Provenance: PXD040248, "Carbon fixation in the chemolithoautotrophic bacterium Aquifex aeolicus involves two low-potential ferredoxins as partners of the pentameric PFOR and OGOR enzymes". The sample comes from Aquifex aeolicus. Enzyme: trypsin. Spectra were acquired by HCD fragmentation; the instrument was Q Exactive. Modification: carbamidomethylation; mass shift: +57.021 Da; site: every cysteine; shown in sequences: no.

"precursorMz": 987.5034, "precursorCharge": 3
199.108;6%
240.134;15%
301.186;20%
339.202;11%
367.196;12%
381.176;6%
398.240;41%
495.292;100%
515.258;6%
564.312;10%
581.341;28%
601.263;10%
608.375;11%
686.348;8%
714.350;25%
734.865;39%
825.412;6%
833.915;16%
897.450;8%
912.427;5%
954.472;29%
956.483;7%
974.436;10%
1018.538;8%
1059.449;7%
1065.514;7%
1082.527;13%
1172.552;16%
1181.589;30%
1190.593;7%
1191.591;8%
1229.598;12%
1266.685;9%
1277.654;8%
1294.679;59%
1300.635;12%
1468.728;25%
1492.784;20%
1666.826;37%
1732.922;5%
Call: unidentified
Precursor neutral mass: 2959.488 Da